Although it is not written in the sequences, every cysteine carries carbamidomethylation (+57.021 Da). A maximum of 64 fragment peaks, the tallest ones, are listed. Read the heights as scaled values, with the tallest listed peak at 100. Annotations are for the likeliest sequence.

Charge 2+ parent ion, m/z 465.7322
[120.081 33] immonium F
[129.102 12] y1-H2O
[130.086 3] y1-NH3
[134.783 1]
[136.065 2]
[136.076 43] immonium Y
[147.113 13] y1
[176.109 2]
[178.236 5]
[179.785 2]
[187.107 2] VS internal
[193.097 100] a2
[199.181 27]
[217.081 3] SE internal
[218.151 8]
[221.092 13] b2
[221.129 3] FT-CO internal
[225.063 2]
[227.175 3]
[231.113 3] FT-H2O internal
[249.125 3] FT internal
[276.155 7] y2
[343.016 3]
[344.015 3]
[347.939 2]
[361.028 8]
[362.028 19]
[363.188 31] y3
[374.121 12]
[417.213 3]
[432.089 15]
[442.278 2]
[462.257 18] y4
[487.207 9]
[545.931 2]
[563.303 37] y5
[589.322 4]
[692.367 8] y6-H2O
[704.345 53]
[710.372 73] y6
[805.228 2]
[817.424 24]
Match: GYFTVSEK [secure]
Theoretical neutral mass: 929.4494 Da; Error: +0.4 ppm; Intensity explained: 65%; Bond coverage: 6 of 7; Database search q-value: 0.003; Measured neutral mass: 929.450 Da

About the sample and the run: Organisms in this study: Spodoptera frugiperda and Trichoplusia ni. Recorded for this sample: strain: High Five; material: cells; extract: tryptic peptides, high pH reversed-phase prefractionated; method: MaxQuant Andromeda peak list, HCD FTMS. Proteins were cut into peptides with trypsin. Processing: isotope clusters collapsed and converted to charge 1; other peaks left as measured.